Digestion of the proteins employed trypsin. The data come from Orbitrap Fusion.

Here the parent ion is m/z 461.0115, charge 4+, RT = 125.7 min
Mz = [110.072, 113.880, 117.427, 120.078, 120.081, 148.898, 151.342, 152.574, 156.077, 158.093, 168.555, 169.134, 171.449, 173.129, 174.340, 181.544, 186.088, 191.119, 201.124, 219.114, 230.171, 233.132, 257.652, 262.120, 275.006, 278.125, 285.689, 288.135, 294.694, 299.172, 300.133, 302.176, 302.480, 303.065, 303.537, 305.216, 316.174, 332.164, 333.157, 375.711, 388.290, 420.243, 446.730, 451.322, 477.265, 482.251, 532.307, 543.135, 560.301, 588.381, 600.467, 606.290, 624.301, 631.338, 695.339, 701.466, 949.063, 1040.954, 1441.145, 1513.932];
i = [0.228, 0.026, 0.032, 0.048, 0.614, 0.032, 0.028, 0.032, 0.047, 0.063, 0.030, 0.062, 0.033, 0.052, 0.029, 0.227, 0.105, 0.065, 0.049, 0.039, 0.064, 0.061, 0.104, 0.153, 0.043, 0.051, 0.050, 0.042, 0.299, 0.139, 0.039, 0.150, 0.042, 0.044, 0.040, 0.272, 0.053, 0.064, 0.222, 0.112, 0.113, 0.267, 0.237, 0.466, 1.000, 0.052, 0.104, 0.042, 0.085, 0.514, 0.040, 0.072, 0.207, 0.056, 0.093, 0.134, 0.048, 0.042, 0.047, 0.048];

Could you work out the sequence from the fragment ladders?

The precursor ion (m/z 461.0115, charge 4+) has a neutral mass of 1840.017 Da.

y series, read from the C-terminus, beginning at water plus a proton (19.018):
y1 451.322: +432.304 = K(+304.21)
y2 588.381: +137.059 = H
y3 701.466: +113.085 = L/I
Taking the last y ion from MH+ leaves 1139.56 = an unread stretch

b ions: N-terminus first, starting mass one proton (1.007):
b1 420.243: +419.236 = D with the terminal +304.21
b2 477.265: +57.022 = G
b3 624.301: +147.036 = M(+15.99)
b4 695.339: +71.038 = A

b 695.339 plus y 701.466 differs from the neutral mass plus two protons by 445.23 = an unread stretch

Combined: [TMTpro]-DGM[Oxidation]A[gap 445.23]LHK[TMTpro]. These steps give only the mass of each gap. I and L are not distinguished.

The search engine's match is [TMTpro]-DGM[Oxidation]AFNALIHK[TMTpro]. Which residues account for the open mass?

445.23 = FNAL (calculated 445.233)
Its calculated mass is 1840.016 Da, and the precursor gives 1840.017.

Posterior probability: 0.99
Assignments: 477.265 = b2 | 120.081 = imm F | 588.381 = y2 | 451.322 = y1 | 294.694 = y2²⁺ | 305.216 = tag ion | 420.243 = b1 | 110.072 = imm H | 333.157 = int(AFN) | 624.301 = b3 | 262.120 = int(FN) | 299.172 = int(NAL) | 701.466 = y3 | 186.088 = int(NA) | 695.339 = b4 | 560.301 = b3-CH4SO | 606.290 = b3-H2O | 191.119 = int(AF-CO) | 158.093 = int(NA-CO) | 631.338 = b4-CH4SO | 219.114 = int(AF)